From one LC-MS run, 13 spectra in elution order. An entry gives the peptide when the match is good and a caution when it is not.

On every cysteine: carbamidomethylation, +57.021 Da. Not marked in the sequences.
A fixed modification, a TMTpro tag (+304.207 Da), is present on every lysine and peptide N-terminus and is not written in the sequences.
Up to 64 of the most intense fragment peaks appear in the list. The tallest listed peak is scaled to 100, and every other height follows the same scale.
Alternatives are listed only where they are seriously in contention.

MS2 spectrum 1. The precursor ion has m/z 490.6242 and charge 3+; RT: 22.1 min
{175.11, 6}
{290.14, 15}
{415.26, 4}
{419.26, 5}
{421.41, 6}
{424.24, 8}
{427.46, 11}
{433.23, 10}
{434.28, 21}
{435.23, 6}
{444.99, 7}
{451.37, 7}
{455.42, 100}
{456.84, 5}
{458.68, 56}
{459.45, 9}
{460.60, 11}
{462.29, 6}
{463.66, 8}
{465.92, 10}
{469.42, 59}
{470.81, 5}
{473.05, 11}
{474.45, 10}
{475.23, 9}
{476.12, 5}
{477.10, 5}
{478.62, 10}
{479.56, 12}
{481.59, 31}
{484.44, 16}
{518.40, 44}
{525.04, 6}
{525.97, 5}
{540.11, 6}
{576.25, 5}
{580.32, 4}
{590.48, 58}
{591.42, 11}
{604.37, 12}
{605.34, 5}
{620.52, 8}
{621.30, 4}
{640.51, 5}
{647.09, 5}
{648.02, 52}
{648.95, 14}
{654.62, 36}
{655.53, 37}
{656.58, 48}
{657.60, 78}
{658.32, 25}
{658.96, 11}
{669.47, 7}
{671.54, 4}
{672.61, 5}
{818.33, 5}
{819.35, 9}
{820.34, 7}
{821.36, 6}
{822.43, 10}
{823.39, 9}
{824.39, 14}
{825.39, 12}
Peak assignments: b2 = 590.48 | b1 = 434.28 | b2 13C = 591.42 | b6^2 = 460.60 | y1-H2O = 433.23 | y1 = 451.37 | b1 13C = 435.23
Suggested sequence: ERGTGDVK
Reliability: low, 50%
Also possible: other - low, 50%

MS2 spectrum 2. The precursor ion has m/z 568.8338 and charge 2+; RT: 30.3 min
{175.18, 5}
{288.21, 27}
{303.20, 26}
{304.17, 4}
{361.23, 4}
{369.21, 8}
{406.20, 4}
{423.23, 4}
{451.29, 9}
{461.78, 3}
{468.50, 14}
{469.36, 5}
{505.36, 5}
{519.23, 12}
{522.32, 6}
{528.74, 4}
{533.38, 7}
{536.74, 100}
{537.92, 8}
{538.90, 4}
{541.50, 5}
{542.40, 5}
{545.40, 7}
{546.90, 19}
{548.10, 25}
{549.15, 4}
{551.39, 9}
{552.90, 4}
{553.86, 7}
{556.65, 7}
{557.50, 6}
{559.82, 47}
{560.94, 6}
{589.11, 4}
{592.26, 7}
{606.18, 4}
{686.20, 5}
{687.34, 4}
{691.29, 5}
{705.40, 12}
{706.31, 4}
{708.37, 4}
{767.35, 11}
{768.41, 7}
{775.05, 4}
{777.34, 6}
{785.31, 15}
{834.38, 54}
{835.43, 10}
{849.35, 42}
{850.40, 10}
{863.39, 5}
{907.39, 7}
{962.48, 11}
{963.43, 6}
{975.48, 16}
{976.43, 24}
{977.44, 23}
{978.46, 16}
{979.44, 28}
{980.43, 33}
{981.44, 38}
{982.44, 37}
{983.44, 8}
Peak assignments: b5 = 834.38 | parent-H2O^2 = 559.82 | y2 = 303.20 | b4 = 705.40 | b2 = 519.23 | b6 = 962.48 | b5 13C = 835.43 | b6 13C = 963.43 | y1 = 175.18 | b4 13C = 706.31 | b3 = 606.18 | b1 = 406.20
Suggested sequence: TLSVEQR
Reliability: fairly high, 95%
Backbone bonds with an ion: 6 of 6
Taxon: Homo sapiens

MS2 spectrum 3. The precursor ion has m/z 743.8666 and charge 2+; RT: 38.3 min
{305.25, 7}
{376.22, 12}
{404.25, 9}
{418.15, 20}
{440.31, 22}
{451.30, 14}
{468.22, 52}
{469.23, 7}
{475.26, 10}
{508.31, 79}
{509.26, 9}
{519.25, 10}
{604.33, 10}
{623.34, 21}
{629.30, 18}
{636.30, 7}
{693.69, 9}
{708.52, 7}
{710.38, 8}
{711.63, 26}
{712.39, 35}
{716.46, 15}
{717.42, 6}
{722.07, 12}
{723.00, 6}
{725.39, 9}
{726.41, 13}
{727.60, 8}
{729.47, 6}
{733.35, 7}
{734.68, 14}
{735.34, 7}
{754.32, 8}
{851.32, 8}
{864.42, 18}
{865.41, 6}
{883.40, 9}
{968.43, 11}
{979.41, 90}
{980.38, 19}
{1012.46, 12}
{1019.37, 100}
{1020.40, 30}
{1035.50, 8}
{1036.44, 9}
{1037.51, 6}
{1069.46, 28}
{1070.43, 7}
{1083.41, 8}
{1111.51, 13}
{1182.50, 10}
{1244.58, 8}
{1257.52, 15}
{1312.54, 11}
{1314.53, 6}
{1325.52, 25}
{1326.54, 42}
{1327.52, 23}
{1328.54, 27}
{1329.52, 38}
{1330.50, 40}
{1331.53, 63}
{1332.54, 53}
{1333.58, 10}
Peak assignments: y9 = 1019.37 | b1 = 468.22 | y9 13C = 1020.40 | b7 = 1069.46 | a1 = 440.31 | y3 = 418.15 | parent-H2O^2 = 734.68 | b9 = 1312.54 | y7 = 851.32 | b7 13C = 1070.43 | b1 13C = 469.23 | b3 = 636.30
Suggested sequence: YPAGNFDNER
Reliability: high, 98%
Backbone bonds with an ion: 4 of 9
Taxon: Homo sapiens

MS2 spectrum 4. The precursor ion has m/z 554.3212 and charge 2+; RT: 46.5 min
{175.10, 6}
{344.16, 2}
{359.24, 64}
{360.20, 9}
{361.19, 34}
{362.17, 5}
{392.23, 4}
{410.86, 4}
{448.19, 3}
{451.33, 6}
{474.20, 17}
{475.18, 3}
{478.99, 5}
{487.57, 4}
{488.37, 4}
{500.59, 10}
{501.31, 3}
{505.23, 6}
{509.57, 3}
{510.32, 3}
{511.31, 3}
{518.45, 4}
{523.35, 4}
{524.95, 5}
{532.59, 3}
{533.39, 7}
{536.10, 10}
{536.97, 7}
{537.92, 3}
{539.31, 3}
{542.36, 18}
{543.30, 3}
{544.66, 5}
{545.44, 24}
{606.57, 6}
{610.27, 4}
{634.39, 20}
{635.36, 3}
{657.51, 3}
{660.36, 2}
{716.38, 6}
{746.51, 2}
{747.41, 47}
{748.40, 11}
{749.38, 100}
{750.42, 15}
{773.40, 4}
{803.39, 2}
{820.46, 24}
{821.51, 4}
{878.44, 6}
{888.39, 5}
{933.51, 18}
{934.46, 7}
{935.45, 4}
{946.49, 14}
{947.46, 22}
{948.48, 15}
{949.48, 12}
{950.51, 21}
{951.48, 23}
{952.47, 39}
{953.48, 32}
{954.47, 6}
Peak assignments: b4 = 749.38 | y3 = 359.24 | b5 = 820.46 | parent-H2O^2 = 545.44 | b3 = 634.39 | b6 = 933.51 | y4 = 474.20 | b4 13C = 750.42 | y3 13C = 360.20 | b6 13C = 934.46 | y6 = 716.38 | y1 = 175.10 | b2 = 505.23 | b5 13C = 821.51 | b1 = 392.23 | y4 13C = 475.18 | b3 13C = 635.36
Suggested sequence: SLEDALR
Reliability: high, 99%
Backbone bonds with an ion: 6 of 6
Taxon: Homo sapiens

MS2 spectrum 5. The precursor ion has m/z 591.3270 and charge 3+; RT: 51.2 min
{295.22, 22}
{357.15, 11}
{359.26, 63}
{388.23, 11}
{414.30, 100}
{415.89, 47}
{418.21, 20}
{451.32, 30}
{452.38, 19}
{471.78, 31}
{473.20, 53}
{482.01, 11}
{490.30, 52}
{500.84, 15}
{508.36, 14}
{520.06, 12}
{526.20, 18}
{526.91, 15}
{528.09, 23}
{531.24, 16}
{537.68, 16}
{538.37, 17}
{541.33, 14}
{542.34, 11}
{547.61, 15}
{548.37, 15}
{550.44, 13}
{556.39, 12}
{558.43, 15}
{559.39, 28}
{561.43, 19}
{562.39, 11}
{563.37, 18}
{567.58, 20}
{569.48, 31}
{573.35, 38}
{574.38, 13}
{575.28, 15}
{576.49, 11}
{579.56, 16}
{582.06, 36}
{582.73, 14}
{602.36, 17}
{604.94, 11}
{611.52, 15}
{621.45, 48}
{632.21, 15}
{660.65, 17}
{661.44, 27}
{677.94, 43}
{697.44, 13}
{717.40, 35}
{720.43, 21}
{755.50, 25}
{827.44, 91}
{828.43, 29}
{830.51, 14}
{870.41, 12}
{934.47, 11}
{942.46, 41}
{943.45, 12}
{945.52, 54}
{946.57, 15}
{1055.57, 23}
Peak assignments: y7^2 = 414.30 | y7 = 827.44 | b6 = 945.52 | b6^2 = 473.20 | b2 = 490.30 | b9^2 = 621.45 | b10^2 = 677.94 | y8 = 942.46 | b4 = 717.40 | y8^2 = 471.78 | y7 13C = 828.43 | y9 = 1055.57 | y3 = 418.21 | a3 = 561.43 | y5 = 602.36 | y4 = 531.24 | b6 13C = 946.57 | b5 = 830.51 | y8 13C = 943.45
Suggested sequence: GQVQLDPQALQDR
Reliability: high, 99%
Backbone bonds with an ion: 7 of 12
Taxon: Homo sapiens

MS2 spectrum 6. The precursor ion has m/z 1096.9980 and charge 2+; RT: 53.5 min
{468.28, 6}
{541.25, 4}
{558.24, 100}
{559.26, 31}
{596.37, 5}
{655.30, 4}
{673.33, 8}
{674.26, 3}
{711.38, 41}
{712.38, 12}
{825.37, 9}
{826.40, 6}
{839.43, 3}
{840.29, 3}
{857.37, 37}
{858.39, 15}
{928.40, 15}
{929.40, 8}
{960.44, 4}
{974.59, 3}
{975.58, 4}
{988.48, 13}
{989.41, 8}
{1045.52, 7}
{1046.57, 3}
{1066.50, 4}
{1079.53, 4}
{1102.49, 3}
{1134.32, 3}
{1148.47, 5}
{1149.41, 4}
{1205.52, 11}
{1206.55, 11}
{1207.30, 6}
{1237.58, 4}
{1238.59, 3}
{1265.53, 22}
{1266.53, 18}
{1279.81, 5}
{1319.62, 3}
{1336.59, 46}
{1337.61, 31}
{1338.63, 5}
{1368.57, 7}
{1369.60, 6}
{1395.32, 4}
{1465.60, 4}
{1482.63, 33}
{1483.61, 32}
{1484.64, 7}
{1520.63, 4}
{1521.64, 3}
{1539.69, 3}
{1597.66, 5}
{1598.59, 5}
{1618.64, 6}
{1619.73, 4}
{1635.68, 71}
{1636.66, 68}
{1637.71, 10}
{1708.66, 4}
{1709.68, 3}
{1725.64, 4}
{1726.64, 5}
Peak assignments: y4 = 558.24 | b12 = 1635.68 | b12 13C = 1636.66 | b9 = 1336.59 | b3 = 711.38 | y7 = 857.37 | y13 = 1482.63 | y13 13C = 1483.61 | y4 13C = 559.26 | b9 13C = 1337.61 | b8 = 1265.53 | b8 13C = 1266.53 | y8 = 928.40 | y7 13C = 858.39 | b5 = 988.48 | b3 13C = 712.38 | y11 = 1205.52 | b4 = 825.37 | y8 13C = 929.40 | b5 13C = 989.41 | y5 = 673.33 | y12 = 1368.57 | b6 = 1045.52 | b1 = 468.28 | y12 13C = 1369.60 | b12-NH3 = 1618.64 | b4 13C = 826.40 | b2 = 596.37 | y14 13C = 1598.59 | y14 = 1597.66 | y10 = 1148.47 | y5-H2O = 655.30 | a8 = 1237.58 | y13-NH3 = 1465.60 | b12-NH3 13C = 1619.73 | y10 13C = 1149.41 | b11 = 1520.63 | y15 = 1725.64 | y4-NH3 = 541.25 | y15-NH3 = 1708.66 | a5 = 960.44 | b6 13C = 1046.57 | y5 13C = 674.26 | b11 13C = 1521.64 | b9-NH3 = 1319.62 | y7-NH3 = 840.29 | b7 = 1102.49 | y15-NH3 13C = 1709.68 | y7-H2O = 839.43
Suggested sequence: YQDNYGGYAPSDGYYR
Reliability: high, 99%
Backbone bonds with an ion: 11 of 15
Taxon: Homo sapiens

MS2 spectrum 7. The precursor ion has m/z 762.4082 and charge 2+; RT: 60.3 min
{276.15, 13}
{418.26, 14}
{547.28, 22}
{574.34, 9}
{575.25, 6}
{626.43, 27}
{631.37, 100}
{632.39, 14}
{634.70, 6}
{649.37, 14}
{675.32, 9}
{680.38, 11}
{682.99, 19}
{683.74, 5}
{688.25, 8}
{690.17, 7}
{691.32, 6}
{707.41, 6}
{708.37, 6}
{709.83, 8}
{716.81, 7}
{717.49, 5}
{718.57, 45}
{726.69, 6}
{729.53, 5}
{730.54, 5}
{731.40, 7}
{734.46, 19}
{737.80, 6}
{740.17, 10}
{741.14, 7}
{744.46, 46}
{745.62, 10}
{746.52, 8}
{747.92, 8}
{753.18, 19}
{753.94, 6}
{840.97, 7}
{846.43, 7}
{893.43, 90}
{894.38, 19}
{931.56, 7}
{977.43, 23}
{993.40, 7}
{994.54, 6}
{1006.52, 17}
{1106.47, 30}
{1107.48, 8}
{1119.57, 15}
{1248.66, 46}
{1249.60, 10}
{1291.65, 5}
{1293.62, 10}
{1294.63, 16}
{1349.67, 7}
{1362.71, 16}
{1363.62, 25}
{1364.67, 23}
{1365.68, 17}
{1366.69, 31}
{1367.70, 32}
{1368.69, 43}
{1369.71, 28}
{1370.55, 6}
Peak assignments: y5 = 631.37 | b5 = 893.43 | b8 = 1248.66 | y9 = 1106.47 | y8 = 977.43 | b2 = 547.28 | parent-H2O^2 = 753.18 | b5 13C = 894.38 | b6 = 1006.52 | b7 = 1119.57 | y5 13C = 632.39 | b1 = 418.26 | y2 = 276.15 | b8 13C = 1249.60 | y9 13C = 1107.48 | b9 = 1349.67 | b3 = 707.41
Suggested sequence: LECADLLETR
Reliability: high, 99%
Backbone bonds with an ion: 8 of 9
Taxon: Homo sapiens

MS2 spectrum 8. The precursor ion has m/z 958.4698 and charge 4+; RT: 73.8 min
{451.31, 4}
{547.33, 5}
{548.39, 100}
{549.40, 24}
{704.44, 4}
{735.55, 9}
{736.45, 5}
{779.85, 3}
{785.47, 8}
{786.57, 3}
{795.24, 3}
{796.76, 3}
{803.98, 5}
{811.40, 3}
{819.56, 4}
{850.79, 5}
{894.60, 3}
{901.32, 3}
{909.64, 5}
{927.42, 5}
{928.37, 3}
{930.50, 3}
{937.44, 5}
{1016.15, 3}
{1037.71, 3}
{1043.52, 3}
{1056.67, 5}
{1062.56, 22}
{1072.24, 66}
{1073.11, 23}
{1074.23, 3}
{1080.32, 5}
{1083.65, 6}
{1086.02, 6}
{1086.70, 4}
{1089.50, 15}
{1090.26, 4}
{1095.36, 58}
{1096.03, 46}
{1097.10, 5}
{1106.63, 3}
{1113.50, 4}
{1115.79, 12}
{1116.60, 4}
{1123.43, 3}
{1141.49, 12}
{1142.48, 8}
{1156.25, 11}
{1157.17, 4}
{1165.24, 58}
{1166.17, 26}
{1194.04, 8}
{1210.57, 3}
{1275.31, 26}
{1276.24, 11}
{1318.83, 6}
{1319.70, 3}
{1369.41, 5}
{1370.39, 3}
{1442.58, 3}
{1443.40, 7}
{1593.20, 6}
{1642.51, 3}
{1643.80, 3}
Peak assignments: y2 = 548.39 | b16^2 = 1072.24 | b18^2 = 1165.24 | b20^2 = 1275.31 | y2 13C = 549.40 | b17^2 = 1115.79 | b18-H2O^2 = 1156.25 | b11^2 = 785.47 | b21^2 = 1318.83 | b22^2 = 1369.41 | y1 = 451.31 | y5 = 819.56 | y4 = 704.44 | b27^2 = 1642.51
Suggested sequence: ESETCDHPPIVSEEDISVGYSTFQDGVPK
Reliability: high, 99%
Backbone bonds with an ion: 11 of 28
Taxon: Homo sapiens

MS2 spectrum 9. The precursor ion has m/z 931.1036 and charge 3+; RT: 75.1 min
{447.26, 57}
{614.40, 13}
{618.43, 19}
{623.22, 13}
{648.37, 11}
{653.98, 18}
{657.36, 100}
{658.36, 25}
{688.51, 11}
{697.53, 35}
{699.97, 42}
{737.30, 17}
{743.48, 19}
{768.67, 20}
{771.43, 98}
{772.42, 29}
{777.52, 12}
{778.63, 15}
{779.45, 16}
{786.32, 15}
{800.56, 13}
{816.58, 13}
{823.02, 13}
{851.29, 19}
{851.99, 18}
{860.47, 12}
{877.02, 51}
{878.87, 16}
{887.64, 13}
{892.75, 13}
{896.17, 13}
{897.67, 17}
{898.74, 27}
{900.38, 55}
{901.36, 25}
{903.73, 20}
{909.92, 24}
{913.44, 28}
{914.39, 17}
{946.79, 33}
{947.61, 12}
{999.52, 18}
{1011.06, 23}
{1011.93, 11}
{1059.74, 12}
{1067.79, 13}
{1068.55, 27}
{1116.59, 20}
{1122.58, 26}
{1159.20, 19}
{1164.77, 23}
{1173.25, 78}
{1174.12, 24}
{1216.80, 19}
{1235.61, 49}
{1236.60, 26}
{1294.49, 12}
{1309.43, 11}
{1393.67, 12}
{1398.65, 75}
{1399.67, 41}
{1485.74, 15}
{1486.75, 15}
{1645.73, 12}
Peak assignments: y6 = 657.36 | y7 = 771.43 | b17^2 = 1173.25 | b9 = 1398.65 | y4 = 447.26 | y8 = 900.38 | b8 = 1235.61 | b9^2 = 699.97 | b9 13C = 1399.67 | y12^2 = 697.53 | b13^2 = 946.79 | y7 13C = 772.42 | b8 13C = 1236.60 | b7 = 1122.58 | y6 13C = 658.36 | y8 13C = 901.36 | b14^2 = 1011.06 | b16^2 = 1116.59 | b10^2 = 743.48 | b18^2 = 1216.80 | y9 = 999.52 | y11^2 = 653.98 | b10 13C = 1486.75 | b10 = 1485.74 | y15^2 = 892.75 | y12 = 1393.67 | b4 = 777.52 | b11 = 1645.73 | b3 = 648.37 | b20^2 = 1309.43
Suggested sequence: VLMEDDDLYSCM[+15.9949]VENPISQGR
Reliability: high, 99%
Backbone bonds with an ion: 16 of 20
Taxon: Homo sapiens

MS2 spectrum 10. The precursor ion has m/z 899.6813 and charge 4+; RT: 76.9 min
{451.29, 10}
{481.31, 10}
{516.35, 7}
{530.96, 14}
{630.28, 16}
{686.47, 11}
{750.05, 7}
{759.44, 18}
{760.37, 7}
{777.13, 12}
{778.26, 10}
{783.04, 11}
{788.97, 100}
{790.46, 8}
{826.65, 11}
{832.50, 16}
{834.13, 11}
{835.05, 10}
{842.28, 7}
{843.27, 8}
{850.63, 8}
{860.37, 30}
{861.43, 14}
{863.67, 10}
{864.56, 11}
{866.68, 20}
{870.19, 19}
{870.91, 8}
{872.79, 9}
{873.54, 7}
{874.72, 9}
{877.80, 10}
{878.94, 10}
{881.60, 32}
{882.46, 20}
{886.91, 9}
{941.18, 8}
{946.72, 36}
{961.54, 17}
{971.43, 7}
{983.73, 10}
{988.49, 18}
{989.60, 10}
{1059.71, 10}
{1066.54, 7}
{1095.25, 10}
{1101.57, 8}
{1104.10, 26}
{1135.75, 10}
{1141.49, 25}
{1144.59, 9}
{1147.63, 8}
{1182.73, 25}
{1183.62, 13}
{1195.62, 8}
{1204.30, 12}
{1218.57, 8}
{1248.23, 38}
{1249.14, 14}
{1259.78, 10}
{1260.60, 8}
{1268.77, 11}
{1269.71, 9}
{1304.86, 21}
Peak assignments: b19^2 = 1248.23 | y7 = 860.37 | y18^2 = 1104.10 | b18^2 = 1182.73 | b20^2 = 1304.86 | y8 = 988.49 | y6 = 759.44 | b6 = 961.54 | y5 = 630.28 | y7 13C = 861.43 | y20^2 = 1204.30 | y21^2 = 1268.77 | y9 = 1101.57 | y4 = 516.35 | y6 13C = 760.37 | y8-NH3 = 971.43
Suggested sequence: IIDEEGVESINDM[+15.9949]FHENAMLQTENNNLR
Reliability: fairly high, 95%
Also possible: IIDEEGVESINDMFHENAM[+15.9949]LQTENNNLR - very low, 5%
Backbone bonds with an ion: 11 of 27
Taxon: Homo sapiens

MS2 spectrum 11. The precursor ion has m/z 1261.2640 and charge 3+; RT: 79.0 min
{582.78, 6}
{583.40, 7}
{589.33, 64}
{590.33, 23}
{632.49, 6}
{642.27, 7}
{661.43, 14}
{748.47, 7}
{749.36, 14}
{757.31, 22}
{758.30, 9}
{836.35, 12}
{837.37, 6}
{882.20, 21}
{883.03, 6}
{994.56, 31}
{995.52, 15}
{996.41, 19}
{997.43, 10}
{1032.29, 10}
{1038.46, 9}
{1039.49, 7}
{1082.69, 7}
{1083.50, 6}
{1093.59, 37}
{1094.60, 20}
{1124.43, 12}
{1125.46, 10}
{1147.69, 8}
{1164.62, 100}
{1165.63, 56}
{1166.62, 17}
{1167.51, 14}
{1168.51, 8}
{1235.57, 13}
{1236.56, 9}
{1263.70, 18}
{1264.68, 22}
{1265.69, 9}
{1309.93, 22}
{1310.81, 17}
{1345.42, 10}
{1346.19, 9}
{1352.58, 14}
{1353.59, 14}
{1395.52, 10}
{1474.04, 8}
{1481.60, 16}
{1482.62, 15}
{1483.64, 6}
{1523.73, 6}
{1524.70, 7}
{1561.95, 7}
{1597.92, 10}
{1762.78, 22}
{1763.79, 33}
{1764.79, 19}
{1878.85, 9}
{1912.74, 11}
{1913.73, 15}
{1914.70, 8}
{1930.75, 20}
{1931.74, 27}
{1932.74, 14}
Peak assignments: b9 = 1164.62 | y5 = 589.33 | b9 13C = 1165.63 | b8 = 1093.59 | b7 = 994.56 | y5 13C = 590.33 | y15 = 1762.78 | y23^2 = 1309.93 | y15^2 = 882.20 | y8 = 996.41 | b10 = 1263.70 | y12 = 1481.60 | b7 13C = 995.52 | y12 13C = 1482.62 | y11 = 1352.58 | y11 13C = 1353.59 | b4 = 661.43 | y6 = 749.36 | y9 = 1124.43 | y7 = 836.35 | y18^2 = 1032.29 | y24^2 = 1345.42 | y8 13C = 997.43 | y9 13C = 1125.46 | b25^2 = 1474.04 | y19^2 = 1082.69 | b5 = 748.47 | b9^2 = 582.78 | b10^2 = 632.49 | y7 13C = 837.37
Suggested sequence: VSGISMDVAVPEETGQDPALEVEQCSCPPGYR
Reliability: high, 99%
Backbone bonds with an ion: 16 of 31
Taxon: Homo sapiens

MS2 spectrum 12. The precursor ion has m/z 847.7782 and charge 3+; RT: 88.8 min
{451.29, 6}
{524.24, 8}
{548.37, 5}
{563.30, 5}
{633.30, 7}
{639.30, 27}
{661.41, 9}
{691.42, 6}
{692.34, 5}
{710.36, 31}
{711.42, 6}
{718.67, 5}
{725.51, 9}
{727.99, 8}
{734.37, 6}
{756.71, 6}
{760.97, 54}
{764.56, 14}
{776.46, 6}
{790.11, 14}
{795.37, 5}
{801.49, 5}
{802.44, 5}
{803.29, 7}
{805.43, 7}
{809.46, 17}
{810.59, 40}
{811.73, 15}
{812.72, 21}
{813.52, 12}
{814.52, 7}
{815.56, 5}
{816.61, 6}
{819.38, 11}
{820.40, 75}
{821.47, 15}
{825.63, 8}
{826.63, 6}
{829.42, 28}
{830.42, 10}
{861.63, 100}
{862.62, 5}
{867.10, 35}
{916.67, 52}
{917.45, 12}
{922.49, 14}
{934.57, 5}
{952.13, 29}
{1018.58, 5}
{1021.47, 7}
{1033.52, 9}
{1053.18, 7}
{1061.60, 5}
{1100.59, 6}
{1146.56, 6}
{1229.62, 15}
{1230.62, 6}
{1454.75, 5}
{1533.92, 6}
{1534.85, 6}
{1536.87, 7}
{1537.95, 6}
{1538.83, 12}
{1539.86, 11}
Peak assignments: y16^2 = 861.63 | b5 = 820.40 | b12^2 = 760.97 | b15^2 = 916.67 | b13^2 = 810.59 | b14^2 = 867.10 | y6 = 710.36 | b16^2 = 952.13 | y5 = 639.30 | y15^2 = 812.72 | y7 = 809.46 | b5 13C = 821.47 | y14^2 = 764.56 | y8 = 922.49 | b11^2 = 725.51 | b10^2 = 661.41 | y4 = 524.24 | y9 = 1021.47 | b18^2 = 1053.18 | y6 13C = 711.42 | b4 = 691.42 | b5-H2O = 802.44 | b13-H2O^2 = 801.49
Suggested sequence: GAEEEPPPPLQAVLVADSFDR
Reliability: high, 99%
Backbone bonds with an ion: 13 of 20
Taxon: Homo sapiens

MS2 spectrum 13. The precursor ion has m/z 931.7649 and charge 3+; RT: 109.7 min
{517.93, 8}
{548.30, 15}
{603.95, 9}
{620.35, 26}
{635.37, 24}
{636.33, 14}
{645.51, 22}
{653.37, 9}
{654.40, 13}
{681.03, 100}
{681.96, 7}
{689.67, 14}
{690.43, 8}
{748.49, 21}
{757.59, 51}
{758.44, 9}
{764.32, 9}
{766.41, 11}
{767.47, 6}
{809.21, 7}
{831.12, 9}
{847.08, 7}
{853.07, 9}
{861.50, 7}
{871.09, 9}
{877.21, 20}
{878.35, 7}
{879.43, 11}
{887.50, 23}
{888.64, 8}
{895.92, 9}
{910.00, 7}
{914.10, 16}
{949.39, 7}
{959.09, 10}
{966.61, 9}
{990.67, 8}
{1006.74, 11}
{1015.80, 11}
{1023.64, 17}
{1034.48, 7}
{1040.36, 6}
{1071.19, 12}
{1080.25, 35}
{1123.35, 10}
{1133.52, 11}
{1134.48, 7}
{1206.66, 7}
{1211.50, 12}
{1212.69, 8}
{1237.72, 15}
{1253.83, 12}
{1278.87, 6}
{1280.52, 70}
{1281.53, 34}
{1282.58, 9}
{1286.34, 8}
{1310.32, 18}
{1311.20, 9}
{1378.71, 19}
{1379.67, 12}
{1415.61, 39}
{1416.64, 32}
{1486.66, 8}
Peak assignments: b11-H2O^2 = 681.03 | y11 = 1415.61 | b17^2 = 1080.25 | y11 13C = 1416.64 | b3 = 620.35 | y5 = 635.37 | b6 = 887.50 | y7 or b14^2 = 877.21 | b11 = 1378.71 | b20^2 = 1237.72 | b17-H2O^2 = 1071.19 | b11 13C = 1379.67 | b16^2 = 1015.80 | b16-H2O^2 = 1006.74 | b15^2 = 959.09 | y6 = 764.32 | b6 13C = 888.64 | y12 = 1486.66 | b9 = 1206.66 | b7 = 1034.48 | y8 = 1040.36
Suggested sequence: SLDPGLFDGTAPDYYIEEDADW
Reliability: fairly high, 90%
Backbone bonds with an ion: 11 of 21

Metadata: The sample is from Homo sapiens. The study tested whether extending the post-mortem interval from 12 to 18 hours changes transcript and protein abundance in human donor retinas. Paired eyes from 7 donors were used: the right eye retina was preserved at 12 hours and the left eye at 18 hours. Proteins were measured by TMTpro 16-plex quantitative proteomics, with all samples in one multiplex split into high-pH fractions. Sample conditions: material: retina (macular punch inferior to fovea); mixed in multiplex: post-mortem interval 12 h and 18 h, 7 donors; fraction: high pH fraction 20% acetonitrile. The peptides result from digestion with trypsin. Which instrument and fragmentation? Orbitrap Eclipse and CID. Expect fragment mass errors of up to 0.5 m/z.